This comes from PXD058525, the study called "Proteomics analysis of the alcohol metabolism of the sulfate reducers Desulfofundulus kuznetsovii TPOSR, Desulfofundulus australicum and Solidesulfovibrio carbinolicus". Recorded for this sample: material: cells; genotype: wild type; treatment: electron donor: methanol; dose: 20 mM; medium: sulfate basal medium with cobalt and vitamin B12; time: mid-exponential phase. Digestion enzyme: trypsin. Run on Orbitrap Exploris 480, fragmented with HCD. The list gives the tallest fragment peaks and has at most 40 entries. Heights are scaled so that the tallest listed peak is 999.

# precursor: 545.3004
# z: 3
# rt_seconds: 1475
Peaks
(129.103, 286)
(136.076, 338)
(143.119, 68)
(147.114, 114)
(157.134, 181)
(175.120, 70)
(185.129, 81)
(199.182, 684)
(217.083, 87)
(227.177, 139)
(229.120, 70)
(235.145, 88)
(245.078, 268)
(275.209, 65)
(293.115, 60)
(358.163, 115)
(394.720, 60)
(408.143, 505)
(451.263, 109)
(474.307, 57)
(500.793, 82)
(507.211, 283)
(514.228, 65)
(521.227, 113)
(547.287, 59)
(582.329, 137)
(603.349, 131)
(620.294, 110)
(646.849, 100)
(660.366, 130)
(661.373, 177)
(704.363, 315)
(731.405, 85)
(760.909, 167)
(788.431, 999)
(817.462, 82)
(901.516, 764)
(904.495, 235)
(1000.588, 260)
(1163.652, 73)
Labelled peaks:
m/z 147.114: y1
m/z 275.209: y2
m/z 474.307: y4
m/z 603.349: y5
m/z 731.405: y6
m/z 788.431: y7
m/z 394.720: y7²⁺
m/z 901.516: y8
m/z 451.263: y8²⁺
m/z 1000.588: y9
m/z 500.793: y9²⁺
m/z 1163.652: y10
m/z 582.329: y10²⁺
m/z 646.849: y11²⁺
m/z 704.363: y12²⁺
m/z 760.909: y13²⁺
m/z 227.177: b2
m/z 129.103: y1-H2O
m/z 199.182: a2
m/z 217.083: DE-CO internal
m/z 229.120: LD internal
m/z 245.078: DE internal
m/z 293.115: EY internal
m/z 358.163: LDE internal
m/z 408.143: DEY internal
m/z 507.211: DEYV internal
m/z 521.227: LDEY internal
m/z 136.076: immonium Y
Proposed sequence: LLDEYVIGQEQAKK (confidence 99%)
Modified residues: none
Elemental formula: C73H120N18O24
Theoretical neutral mass: 1632.8723 Da
Mass error: +4.3 ppm
Explained intensity: 83%
Cleavages seen: 12 of 13